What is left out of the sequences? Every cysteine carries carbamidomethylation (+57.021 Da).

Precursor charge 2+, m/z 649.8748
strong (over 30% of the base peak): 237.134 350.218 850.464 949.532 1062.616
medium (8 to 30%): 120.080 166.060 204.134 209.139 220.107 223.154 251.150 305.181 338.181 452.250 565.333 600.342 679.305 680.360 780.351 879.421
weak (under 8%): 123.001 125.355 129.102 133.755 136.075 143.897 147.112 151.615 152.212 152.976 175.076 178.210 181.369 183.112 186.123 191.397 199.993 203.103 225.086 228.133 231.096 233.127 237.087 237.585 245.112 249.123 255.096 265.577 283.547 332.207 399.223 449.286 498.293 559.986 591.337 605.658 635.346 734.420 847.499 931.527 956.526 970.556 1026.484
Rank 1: HIVVGEFIKEK
Conf.: low, 50%
Lower-ranked matches: HIVGVEFIKEK, very low, 25%
These differ by one swap of neighbours.
Ion assignments, taking the likeliest candidate:
147.112 y1
850.464 y7
949.532 y8
251.150 b2
350.218 b3
449.286 b4
635.346 b6
129.102 y1-H2O
931.527 y8-H2O
332.207 b3-H2O
223.154 a2
120.080 F immonium

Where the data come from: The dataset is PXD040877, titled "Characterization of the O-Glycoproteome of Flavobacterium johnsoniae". The analysed material came from Flavobacterium johnsoniae UW101. Recorded for this sample: strain: UW101; extract: SDS-PAGE gel bands, trypsin digest. Protease for the digest: trypsin. Recorded on Orbitrap Fusion Lumos.